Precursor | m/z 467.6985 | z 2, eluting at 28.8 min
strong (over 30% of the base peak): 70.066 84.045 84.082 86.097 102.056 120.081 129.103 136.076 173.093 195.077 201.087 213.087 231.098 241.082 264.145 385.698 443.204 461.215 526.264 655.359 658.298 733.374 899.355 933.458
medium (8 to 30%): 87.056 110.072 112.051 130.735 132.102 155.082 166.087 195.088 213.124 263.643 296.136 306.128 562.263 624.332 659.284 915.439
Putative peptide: EENTGHTF, probability 90%
PTMs: none; Molecular formula: C39H55N11O16; Theoretical neutral mass: 933.3828 Da; Precursor mass error: -0.4 ppm; Matched intensity: 32%; Cleavages seen: 3 of 7; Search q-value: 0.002; Protein match: Alpha-ketoglutarate-dependent dioxygenase alkB homolog 3 (ALKBH3, Q96Q83); Position in protein: 166-173; Species: Homo sapiens; Observed mass: 933.382 Da; Residues the ladder does not order: E1-N3, G5-T7
Fragment matches:
y(1) 166.087
y(4) 461.215
y(5) 562.263
y(4)-H2O 443.204
y(6)-H2O 658.298
y(6)-NH3 659.284
b(2)-H2O 241.082
a(1) 102.056
a(2) 231.098
internal TGH 296.136
imm(E-H2O) 84.045
imm(N) 87.056
imm(H) 110.072
imm(F) 120.081

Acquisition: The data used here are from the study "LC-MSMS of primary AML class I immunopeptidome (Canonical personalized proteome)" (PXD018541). Sample: Homo sapiens. The sample: material: xenograft tumor from NSG mouse; clinical group: acute myeloid leukemia; extract: MHC class I peptides. These are peptides measured without any protease digest. Tandem mass spectra were obtained on Q Exactive HF.